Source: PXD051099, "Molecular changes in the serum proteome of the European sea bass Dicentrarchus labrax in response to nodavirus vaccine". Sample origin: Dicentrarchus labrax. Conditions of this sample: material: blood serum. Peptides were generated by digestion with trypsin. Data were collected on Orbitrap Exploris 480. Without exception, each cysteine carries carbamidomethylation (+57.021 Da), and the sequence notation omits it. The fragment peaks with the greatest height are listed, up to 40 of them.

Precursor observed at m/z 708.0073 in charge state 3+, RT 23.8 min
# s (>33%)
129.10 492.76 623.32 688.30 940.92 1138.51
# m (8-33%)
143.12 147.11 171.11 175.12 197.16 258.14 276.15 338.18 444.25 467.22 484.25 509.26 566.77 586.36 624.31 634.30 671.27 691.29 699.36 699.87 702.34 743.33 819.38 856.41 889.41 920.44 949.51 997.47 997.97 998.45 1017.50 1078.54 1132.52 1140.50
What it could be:
#1 KLNELRDN(+0.98)SMSAQTQEEK, probability 0.35
Annotated peaks:
y1 147.11
y2 276.15
y5 634.30
y8 920.44
y10 1138.51
y14 2+ 819.38
y16 2+ 940.92
y17 2+ 997.47
b8 2+ 492.76
y1-H2O 129.10
y2-H2O 258.14
b8-NH3 2+ 484.25
parent-NH3 3+ 702.34
y17 2+ isotope 997.97